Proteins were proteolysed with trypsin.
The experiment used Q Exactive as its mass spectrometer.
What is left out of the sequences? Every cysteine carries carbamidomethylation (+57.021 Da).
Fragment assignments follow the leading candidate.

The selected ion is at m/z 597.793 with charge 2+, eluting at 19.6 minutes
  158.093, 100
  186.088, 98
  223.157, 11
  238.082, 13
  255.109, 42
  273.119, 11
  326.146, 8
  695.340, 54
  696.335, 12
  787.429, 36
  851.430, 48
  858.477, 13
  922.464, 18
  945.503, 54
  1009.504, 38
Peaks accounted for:
695.34 → y6+
851.43 → y8+
922.46 → y9+
1009.50 → y10+
186.09 → b2+
273.12 → b3+
787.43 → y8-CH4SO+
945.50 → y10-CH4SO+
255.11 → b3-H2O+
326.15 → b4-H2O+
696.34 → b8-NH3+
158.09 → a2+
Potential peptides:
1. NASAGVVNM(+15.99)TSK: fairly high
PTMs: oxidation on M9 | Formula: C47H83N15O19S | Calculated mass: 1193.5710 Da | Explained intensity: 93% | Backbone bonds with an ion: 4 of 11 | Precursor neutral mass: 1193.571 Da | Stretches of unproven order: N1-A2, G5-V6, V7-K12